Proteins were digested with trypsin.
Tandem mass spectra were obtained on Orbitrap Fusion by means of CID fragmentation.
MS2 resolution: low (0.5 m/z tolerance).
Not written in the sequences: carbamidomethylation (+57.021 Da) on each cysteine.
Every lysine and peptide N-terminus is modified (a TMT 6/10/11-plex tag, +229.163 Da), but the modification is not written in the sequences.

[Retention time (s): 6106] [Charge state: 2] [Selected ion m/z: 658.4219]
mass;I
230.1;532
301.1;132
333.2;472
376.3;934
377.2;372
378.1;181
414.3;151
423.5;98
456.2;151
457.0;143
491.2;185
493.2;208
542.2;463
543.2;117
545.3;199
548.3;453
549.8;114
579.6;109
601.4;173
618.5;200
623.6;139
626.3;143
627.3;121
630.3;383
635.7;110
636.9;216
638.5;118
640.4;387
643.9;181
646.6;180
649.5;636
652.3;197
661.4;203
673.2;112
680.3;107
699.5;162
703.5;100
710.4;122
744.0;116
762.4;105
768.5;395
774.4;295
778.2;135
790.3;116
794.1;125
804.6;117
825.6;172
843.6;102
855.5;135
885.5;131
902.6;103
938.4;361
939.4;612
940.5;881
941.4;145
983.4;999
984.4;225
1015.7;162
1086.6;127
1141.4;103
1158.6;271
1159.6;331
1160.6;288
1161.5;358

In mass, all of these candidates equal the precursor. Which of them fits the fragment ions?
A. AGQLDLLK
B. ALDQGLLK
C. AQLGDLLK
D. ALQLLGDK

Best fit: D
The matched b and y ions number 4 for A, 6 for B, 6 for C and 13 for D.

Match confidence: 99%
Assigned peaks: {"301.1": "b1", "376.3": "y1", "414.3": "b2", "491.2": "y2", "542.2": "b3", "543.2": "b3 13C", "548.3": "y3", "638.5": "b4-17", "649.5": "prec-18(2+)", "661.4": "y4", "768.5": "b5", "774.4": "y5", "825.6": "b6", "885.5": "y6-17", "902.6": "y6", "940.5": "b7", "941.4": "b7 13C", "1015.7": "y7"}